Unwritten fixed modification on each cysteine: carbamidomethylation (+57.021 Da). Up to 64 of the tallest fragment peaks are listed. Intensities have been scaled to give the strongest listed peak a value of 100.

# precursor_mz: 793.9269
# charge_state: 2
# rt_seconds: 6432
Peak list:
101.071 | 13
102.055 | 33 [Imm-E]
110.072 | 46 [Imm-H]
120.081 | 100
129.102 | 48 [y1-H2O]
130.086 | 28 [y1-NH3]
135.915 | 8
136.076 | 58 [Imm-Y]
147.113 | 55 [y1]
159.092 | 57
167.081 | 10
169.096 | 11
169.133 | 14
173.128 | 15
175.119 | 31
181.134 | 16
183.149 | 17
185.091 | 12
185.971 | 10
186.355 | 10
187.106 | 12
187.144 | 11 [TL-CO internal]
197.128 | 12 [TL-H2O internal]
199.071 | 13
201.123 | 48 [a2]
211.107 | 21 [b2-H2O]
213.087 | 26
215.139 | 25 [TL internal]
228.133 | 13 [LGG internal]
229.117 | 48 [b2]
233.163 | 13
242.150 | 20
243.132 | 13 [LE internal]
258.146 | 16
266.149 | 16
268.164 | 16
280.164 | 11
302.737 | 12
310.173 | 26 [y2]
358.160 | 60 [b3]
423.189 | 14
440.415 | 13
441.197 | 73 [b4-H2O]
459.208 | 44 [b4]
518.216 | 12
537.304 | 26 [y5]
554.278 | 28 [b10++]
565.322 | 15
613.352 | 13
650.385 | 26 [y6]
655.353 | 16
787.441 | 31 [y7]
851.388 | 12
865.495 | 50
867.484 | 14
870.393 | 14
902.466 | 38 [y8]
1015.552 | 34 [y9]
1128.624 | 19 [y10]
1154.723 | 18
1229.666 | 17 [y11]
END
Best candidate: [+27.9949]-SLETLLDHLGGLYK
Assignment confidence: fairly confident
Formula: C72H115N17O23 | Mass error: +2.6 ppm | Bonds covered: 11 of 13 | Protein: Mediator of RNA polymerase II transcription subunit 23 (MED23, Q9ULK4) | Position in protein: 983-996 | Neutral mass: 1585.839 Da

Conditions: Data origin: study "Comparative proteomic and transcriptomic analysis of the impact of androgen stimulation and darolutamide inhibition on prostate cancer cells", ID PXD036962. Sample species: Homo sapiens. Recorded for this sample: strain: VCaP; material: prostate cancer cell line. For digestion, trypsin was used. Which instrument and fragmentation? Q Exactive Plus and HCD.